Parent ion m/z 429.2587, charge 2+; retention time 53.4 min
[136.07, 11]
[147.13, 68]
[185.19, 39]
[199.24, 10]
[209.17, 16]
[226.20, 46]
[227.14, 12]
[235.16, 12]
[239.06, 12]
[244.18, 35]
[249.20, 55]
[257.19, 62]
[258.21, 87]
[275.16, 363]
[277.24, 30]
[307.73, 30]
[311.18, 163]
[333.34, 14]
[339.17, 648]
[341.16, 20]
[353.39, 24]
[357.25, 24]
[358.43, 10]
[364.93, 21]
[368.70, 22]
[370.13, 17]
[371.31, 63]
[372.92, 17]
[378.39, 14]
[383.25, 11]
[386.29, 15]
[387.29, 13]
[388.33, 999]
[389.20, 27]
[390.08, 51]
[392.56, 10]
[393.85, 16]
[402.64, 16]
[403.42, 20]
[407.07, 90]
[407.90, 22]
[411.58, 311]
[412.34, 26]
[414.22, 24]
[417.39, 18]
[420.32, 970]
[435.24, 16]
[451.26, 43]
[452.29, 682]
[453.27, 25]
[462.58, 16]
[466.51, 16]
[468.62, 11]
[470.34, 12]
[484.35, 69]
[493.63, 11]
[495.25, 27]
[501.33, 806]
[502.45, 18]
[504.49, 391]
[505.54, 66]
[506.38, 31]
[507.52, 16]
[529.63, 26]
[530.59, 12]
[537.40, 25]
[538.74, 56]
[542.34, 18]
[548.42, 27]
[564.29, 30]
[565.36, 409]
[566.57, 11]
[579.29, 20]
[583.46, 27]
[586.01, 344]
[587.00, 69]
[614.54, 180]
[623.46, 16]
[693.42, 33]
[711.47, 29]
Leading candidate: ENLLLQK
P(correct): 0.99
Formula: C38H68N10O12
Error: +1.2 ppm
Matched intensity: 69%
Cleavages seen: 5 of 6
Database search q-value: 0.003
Protein: 5-methyltetrahydropteroyltriglutamate--homocysteine methyltransferase (metE, A6QE38)
Species: Staphylococcus aureus
Observed mass: 856.503 Da
Order taken from the database: E1-N2
Peak assignments: y1 = 147.13; y2 = 275.16; y3 = 388.33; y4 = 501.33; y5 = 614.54; y5++ = 307.73; b2 = 244.18; b3 = 357.25; b5 = 583.46; y2-H2O = 257.19; y2-NH3 = 258.21; y3-NH3 = 371.31; y4-NH3 = 484.35; b3-H2O = 339.17; b4-H2O = 452.29; b5-H2O = 565.36; b6-H2O = 693.42; precursor-H2O++ = 420.32; y3 13C = 389.20; y4 13C = 502.45

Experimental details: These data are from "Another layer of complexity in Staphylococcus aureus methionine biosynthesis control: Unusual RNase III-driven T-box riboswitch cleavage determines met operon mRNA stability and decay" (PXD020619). The specimen is from Staphylococcus aureus subsp. aureus str. Newman. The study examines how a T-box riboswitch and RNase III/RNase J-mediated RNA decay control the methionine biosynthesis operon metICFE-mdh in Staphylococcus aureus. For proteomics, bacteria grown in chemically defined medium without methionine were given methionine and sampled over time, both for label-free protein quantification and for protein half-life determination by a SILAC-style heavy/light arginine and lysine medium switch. Digestion enzyme: trypsin. Fragmented by CID. Fragments were measured at unit resolution, so match them within 0.5 m/z.